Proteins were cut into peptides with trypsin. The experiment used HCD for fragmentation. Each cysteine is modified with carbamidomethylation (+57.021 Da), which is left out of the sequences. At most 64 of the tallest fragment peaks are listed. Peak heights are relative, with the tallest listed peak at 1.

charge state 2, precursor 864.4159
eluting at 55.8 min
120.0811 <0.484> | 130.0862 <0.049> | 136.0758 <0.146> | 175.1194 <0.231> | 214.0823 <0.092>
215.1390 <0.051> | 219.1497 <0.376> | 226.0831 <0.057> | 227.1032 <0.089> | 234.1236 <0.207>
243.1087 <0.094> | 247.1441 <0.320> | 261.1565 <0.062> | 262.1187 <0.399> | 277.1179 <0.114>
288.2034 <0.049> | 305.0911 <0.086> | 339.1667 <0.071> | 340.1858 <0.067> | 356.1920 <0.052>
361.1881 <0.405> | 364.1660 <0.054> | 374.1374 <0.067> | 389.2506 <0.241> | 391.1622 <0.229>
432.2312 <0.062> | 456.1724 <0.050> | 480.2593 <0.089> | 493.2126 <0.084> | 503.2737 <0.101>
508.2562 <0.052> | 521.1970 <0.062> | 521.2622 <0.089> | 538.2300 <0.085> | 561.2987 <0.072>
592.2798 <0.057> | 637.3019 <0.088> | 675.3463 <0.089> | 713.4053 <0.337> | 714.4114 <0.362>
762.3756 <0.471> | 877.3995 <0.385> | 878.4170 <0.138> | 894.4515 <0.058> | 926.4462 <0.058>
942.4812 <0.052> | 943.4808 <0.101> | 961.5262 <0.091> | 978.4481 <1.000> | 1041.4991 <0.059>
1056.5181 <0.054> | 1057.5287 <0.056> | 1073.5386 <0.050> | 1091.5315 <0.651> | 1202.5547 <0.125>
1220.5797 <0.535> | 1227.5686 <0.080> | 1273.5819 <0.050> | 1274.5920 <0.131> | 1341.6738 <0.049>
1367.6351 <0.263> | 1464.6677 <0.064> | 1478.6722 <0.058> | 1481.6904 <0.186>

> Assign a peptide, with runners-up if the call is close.
VFNFEITDSNGDTIR (99%)

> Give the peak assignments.
F immonium at 120.0811, y1 at 175.1194, internal-IT at 215.1390, a2 at 219.1497, internal-FN-CO at 234.1236, b2 at 247.1441, internal-FN at 262.1187, internal-FE at 277.1179, y2 at 288.2034, b3 at 361.1881, y3 at 389.2506, internal-NFE at 391.1622, a4 at 480.2593, b4 at 508.2562, internal-FNFE at 538.2300, y5 at 561.2987, b5 at 637.3019, y6 at 675.3463, y7 at 762.3756, y8 at 877.3995, y9 at 978.4481, y10 at 1091.5315, y11-H2O at 1202.5547, y11 at 1220.5797, y12 at 1367.6351, y13-NH3 at 1464.6677, y13 at 1481.6904
Further peaks fit a co-eluting peptide: SCGFGCNGGDPLAAWR (2+), giving b3 at 305.0911, y4 at 503.2737, y6 at 713.4053, y9 at 942.4812, y10 at 1056.5181, y12 at 1273.5819